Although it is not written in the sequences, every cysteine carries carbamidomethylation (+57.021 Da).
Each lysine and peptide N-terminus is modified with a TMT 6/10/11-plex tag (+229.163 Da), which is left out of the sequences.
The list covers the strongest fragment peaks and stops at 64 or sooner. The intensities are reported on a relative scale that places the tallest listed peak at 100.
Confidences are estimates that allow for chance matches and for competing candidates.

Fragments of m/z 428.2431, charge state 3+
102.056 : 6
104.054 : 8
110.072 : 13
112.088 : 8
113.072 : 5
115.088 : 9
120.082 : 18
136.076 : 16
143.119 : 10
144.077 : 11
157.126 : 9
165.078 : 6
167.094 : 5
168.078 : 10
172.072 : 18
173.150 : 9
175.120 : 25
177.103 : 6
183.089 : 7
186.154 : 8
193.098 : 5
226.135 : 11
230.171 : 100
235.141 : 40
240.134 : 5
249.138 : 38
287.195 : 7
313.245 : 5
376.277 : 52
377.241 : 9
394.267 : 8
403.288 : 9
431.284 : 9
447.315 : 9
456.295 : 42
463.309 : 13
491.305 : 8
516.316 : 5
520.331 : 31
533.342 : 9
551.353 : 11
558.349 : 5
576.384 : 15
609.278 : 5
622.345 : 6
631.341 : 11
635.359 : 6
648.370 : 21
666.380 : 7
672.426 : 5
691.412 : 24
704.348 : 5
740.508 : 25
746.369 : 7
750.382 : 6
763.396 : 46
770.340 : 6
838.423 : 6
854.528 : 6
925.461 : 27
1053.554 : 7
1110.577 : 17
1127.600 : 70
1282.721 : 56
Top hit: FRDDGSK
Estimated confidence: firm
Molecular formula: C50[13C]8H93N13[15N]2O17
Calculated monoisotopic mass: 1281.7083 Da
Mass error: -0.6 ppm
Explained intensity: 39%
Backbone bonds with an ion: 6 of 6
Measured neutral mass: 1281.707 Da
Fragment assignments:
m/z 112.088: R-NH3 immonium
m/z 120.082: F immonium
m/z 230.171: intact tag
m/z 376.277: y1
m/z 377.241: b1
m/z 463.309: y2
m/z 516.316: b2-NH3
m/z 520.331: y3
m/z 533.342: b2
m/z 631.341: b3-NH3
m/z 635.359: y4
m/z 648.370: b3
m/z 746.369: b4-NH3
m/z 750.382: y5
m/z 763.396: b4
m/z 1282.721: prec

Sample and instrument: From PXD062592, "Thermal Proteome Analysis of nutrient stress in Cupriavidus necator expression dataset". Source organism: Cupriavidus necator H16. The sample: strain: H16; material: cells. The peptides result from digestion with trypsin. Recorded on Q Exactive. Peaks come from MaxQuant's processed lists, in which most multiply charged fragments are given as 1+.